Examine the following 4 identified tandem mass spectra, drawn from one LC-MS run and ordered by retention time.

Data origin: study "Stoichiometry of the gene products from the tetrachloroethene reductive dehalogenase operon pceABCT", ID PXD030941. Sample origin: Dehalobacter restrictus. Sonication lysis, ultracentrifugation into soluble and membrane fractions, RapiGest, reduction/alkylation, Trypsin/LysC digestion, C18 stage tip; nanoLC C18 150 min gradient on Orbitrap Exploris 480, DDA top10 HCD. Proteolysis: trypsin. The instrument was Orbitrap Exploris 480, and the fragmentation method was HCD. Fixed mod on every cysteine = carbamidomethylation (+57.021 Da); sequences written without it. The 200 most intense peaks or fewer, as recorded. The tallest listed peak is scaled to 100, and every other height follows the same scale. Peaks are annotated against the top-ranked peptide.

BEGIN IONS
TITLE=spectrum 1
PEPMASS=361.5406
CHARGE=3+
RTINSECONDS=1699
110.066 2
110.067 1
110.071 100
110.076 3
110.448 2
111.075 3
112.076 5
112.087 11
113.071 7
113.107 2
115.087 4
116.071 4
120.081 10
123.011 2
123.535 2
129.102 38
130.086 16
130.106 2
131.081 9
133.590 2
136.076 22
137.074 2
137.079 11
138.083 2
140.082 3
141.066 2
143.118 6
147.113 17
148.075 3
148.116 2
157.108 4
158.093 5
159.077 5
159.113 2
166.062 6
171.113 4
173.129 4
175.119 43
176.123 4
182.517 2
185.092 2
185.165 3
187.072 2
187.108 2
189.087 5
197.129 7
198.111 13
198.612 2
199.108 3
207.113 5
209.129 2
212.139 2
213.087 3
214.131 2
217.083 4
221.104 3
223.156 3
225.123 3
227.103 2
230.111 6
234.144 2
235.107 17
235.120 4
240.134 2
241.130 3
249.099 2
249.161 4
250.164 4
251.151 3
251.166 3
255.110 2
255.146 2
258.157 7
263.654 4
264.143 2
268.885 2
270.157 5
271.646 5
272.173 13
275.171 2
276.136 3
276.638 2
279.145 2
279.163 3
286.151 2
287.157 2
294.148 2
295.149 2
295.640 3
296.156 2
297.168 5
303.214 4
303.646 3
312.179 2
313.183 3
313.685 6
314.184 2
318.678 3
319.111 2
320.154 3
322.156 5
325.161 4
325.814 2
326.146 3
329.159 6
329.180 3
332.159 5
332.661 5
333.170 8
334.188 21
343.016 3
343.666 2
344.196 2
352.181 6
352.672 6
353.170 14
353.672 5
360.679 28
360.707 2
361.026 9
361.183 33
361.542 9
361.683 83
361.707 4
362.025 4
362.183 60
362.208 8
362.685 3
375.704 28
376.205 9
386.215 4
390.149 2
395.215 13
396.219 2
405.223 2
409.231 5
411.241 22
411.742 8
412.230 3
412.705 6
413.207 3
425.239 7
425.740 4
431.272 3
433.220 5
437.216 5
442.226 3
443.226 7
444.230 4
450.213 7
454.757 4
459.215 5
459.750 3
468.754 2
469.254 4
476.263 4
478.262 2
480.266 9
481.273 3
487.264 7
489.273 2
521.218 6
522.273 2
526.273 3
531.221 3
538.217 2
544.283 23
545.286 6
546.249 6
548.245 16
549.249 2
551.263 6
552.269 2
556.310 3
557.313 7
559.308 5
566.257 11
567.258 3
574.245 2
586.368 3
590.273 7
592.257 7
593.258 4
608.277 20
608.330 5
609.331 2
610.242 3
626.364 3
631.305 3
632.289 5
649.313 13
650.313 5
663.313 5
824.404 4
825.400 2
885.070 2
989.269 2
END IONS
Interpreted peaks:
112.087,Imm-R-NH3
129.102,y1-H2O
130.086,y1-NH3
130.106,y1-H2O M+1
147.113,y1
148.116,y1 M+1
157.108,b2++
225.123,y6+++
234.144,y2
263.654,y5-H2O++
264.143,y5-NH3++
270.157,b4++
361.542,p+++
375.704,b6++
376.205,b6++ M+1
425.239,b7++
425.740,b7++ M+1
459.750,b8-H2O++
468.754,b8++
522.273,b4-NH3
Candidate: RRPEPNVSK
ID confidence: high, 90%
Cleavages seen: 6 of 8
Observed mass: 1081.600 Da

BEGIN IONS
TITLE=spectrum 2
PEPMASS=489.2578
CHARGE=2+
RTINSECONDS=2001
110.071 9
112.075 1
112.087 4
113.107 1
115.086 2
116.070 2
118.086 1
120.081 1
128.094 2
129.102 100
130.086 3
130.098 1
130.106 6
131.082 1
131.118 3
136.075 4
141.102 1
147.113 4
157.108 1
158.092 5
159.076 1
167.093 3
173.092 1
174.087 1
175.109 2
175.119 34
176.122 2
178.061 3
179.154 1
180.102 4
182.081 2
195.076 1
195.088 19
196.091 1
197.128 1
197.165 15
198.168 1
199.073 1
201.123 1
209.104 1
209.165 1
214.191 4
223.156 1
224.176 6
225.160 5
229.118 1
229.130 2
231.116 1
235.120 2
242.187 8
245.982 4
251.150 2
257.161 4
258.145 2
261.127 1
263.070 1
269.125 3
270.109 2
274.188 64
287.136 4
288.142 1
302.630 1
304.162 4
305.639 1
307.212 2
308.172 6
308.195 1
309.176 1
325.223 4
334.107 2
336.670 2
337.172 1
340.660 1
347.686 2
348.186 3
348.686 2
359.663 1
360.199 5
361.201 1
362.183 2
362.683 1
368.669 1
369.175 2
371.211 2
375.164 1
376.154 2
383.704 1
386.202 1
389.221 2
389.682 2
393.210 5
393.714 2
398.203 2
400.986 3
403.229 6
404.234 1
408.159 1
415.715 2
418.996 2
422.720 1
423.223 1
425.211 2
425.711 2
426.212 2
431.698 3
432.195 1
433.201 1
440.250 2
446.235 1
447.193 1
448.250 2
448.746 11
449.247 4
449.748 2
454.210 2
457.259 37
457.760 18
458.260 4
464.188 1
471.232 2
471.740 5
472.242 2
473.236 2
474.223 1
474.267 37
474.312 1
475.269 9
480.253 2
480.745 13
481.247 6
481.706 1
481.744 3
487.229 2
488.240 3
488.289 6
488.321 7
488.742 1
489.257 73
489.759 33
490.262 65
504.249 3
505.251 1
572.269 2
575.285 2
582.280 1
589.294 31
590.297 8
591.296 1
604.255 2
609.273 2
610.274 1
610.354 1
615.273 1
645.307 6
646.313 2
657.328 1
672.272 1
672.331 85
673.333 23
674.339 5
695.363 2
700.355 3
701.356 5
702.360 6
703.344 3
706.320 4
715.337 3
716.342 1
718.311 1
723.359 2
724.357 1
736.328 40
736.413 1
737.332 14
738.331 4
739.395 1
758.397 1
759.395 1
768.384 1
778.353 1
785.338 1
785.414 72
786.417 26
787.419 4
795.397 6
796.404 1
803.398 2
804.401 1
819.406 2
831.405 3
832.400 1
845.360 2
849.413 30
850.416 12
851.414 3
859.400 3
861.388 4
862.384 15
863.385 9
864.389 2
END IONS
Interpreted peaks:
112.087,Imm-R-NH3
157.108,y1-H2O
158.092,y1-NH3
175.119,y1
176.122,y1 M+1
214.191,a2
224.176,b2-H2O
225.160,b2-NH3
242.187,b2
287.136,y2-NH3
288.142,y2-NH3 M+1
304.162,y2
325.223,b3-CH4SO
334.107,internal-M(ox)DA
336.670,y6-CH4SO++
337.172,y6-CH4SO++ M+1
359.663,y6-H2O++
368.669,y6++
371.211,b3-H2O
376.154,internal-LM(ox)D
386.202,y3-NH3
389.221,b3
393.210,y7-CH4SO++
393.714,y7-CH4SO++ M+1
403.229,y3
404.234,y3 M+1
425.211,y7++
425.711,y7++ M+1
426.212,y7++ M+2
440.250,b4-CH4SO
447.193,internal-LM(ox)DA
457.259,p-CH4SO++
457.760,p-CH4SO++ M+1
458.260,p-CH4SO++ M+2
474.267,y4
475.269,y4 M+1
480.253,p-H2O++
480.745,p-NH3++
481.247,p-NH3++ M+1
481.744,p-NH3++ M+2
489.257,p++
489.759,p++ M+1
504.249,b4
505.251,b4 M+1
572.269,y5-NH3
575.285,b5
589.294,y5
590.297,y5 M+1
591.296,y5 M+2
610.354,b6-CH4SO
657.328,b6-NH3
672.331,y6-CH4SO
673.333,y6-CH4SO M+1
674.339,y6-CH4SO M+2
736.328,y6
737.332,y6 M+1
738.331,y6 M+2
739.395,b7-CH4SO
785.414,y7-CH4SO
786.417,y7-CH4SO M+1
787.419,y7-CH4SO M+2
803.398,b7
804.401,b7 M+1
831.405,y7-H2O
849.413,y7
850.416,y7 M+1
851.414,y7 M+2
Candidate: KLM(ox)DAVER
ID confidence: very high, 99%
Cleavages seen: 7 of 7
Observed mass: 976.501 Da

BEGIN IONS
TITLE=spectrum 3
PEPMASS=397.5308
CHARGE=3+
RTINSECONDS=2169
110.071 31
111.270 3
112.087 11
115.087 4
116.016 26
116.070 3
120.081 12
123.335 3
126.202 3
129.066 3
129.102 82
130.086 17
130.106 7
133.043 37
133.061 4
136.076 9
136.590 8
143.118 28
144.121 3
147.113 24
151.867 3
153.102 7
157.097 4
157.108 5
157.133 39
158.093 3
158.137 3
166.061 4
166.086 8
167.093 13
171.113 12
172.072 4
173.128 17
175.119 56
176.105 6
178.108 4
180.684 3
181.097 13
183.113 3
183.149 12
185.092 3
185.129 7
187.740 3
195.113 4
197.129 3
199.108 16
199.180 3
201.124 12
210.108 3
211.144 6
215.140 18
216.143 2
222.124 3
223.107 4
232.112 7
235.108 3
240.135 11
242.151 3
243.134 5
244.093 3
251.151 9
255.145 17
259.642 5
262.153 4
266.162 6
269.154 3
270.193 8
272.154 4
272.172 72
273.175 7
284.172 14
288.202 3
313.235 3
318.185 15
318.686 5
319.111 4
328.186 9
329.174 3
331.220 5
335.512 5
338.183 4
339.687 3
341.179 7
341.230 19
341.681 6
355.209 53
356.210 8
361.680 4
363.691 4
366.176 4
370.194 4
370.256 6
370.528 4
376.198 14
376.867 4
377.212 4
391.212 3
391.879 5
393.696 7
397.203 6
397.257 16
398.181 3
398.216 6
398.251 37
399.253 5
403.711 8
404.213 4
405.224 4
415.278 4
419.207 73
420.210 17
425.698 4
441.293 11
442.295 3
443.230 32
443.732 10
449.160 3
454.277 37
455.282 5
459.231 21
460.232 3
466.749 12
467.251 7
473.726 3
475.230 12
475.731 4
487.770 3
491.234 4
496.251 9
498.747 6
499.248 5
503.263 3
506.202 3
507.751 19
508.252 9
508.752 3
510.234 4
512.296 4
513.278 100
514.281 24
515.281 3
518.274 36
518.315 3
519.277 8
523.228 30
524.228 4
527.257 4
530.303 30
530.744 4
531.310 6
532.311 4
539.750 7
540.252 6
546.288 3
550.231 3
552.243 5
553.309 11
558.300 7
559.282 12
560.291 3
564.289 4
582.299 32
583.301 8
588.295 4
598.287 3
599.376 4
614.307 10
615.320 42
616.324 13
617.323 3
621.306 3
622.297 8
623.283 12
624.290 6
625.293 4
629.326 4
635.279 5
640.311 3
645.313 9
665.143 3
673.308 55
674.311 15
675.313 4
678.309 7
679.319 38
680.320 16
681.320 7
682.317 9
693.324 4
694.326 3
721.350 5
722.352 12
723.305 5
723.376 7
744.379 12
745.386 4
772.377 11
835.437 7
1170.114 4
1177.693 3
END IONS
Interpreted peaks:
112.087,Imm-R-NH3
133.043,Imm-C(cam)
136.590,y2++
157.108,y1-H2O
158.093,y1-NH3
175.119,y1
178.108,y3-CH4SO++
210.108,y3++
242.151,internal-LAG
244.093,internal-AGD
255.145,y2-NH3
259.642,y4++
270.193,b2
272.172,y2
273.175,y2 M+1
313.235,a3
341.230,b3
355.209,y3-CH4SO
356.210,y3-CH4SO M+1
376.198,p-CH4SO+++
419.207,y3
420.210,y3 M+1
454.277,y4-CH4SO
455.282,y4-CH4SO M+1
496.251,b5-NH3
513.278,b5
514.281,b5 M+1
515.281,b5 M+2
518.274,y4
519.277,y4 M+1
614.307,y5-CH4SO
645.313,a6
673.308,b6
674.311,b6 M+1
675.313,b6 M+2
678.309,y5
744.379,a7
745.386,a7 M+1
772.377,b7
Candidate: RLAGDCVM(ox)PR
ID confidence: very high, 99%
Cleavages seen: 7 of 9
Observed mass: 1189.571 Da

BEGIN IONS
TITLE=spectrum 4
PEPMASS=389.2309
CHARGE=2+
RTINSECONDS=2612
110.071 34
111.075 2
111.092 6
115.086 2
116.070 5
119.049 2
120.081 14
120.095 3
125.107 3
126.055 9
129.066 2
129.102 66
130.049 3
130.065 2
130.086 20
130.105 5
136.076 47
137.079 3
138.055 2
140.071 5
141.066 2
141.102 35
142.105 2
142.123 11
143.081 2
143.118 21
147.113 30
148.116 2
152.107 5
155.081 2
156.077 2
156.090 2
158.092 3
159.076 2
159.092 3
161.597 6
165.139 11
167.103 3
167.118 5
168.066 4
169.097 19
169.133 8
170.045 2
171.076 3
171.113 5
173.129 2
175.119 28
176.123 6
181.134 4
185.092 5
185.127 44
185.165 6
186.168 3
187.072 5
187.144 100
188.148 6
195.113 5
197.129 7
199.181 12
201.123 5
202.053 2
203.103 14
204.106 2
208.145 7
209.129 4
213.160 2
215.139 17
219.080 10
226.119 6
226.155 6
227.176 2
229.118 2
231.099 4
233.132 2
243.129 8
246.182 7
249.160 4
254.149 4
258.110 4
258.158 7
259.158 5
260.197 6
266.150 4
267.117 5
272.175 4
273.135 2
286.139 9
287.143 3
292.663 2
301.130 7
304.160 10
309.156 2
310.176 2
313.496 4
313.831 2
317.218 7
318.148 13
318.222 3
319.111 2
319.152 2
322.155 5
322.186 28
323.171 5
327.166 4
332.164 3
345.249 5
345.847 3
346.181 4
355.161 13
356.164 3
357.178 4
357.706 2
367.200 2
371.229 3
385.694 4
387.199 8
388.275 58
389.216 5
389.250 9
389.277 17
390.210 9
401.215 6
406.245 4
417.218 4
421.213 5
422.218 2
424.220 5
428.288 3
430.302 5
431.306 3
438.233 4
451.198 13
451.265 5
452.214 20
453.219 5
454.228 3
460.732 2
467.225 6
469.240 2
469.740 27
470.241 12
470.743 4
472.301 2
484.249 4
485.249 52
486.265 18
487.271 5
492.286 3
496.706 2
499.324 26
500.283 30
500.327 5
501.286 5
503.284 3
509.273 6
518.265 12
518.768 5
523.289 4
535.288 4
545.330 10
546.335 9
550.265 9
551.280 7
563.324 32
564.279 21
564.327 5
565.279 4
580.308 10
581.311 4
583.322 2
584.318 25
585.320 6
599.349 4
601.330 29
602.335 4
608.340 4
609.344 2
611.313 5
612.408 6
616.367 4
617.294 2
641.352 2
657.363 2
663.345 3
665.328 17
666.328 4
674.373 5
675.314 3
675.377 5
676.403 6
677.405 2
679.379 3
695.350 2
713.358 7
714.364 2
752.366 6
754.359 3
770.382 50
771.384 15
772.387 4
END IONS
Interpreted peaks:
129.102,y1-H2O
130.086,y1-NH3
147.113,y1
148.116,y1 M+1
187.144,a2
188.148,a2 M+1
197.129,b2-H2O
215.139,b2
246.182,y2
345.249,y3
428.288,y4-CH4SO
492.286,y4
499.324,y5-CH4SO
500.327,y5-CH4SO M+1
563.324,y5
564.327,y5 M+1
612.408,y6-CH4SO
676.403,y6
677.405,y6 M+1
Candidate: TLAM(ox)VVK
ID confidence: very high, 98%
Cleavages seen: 6 of 6
Observed mass: 776.447 Da